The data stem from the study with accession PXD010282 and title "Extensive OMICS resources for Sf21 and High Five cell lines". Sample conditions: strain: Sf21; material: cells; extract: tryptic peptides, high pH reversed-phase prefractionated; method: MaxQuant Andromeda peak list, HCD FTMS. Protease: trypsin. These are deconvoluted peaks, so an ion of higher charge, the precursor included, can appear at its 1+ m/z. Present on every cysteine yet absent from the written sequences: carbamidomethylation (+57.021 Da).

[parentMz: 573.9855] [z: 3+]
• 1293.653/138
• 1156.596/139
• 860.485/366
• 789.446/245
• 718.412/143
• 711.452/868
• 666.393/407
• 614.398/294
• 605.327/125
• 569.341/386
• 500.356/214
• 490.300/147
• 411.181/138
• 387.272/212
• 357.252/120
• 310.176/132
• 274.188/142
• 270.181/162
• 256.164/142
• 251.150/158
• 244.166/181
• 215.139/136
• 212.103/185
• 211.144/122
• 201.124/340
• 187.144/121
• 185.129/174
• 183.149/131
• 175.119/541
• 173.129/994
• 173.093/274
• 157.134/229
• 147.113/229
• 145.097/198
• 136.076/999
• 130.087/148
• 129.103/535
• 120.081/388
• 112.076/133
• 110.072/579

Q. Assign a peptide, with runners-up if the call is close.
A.
* SLIIHNDSEPNLLVR (almost certain)

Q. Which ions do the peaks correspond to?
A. 175.119 [y1], 274.188 [y2], 387.272 [y3], 500.356 [y4], 614.398 [y5], 711.452 [y6], 1156.596 [y10], 1293.653 [y11], 201.124 [b2], 173.129 [a2], 110.072 [imm(H)]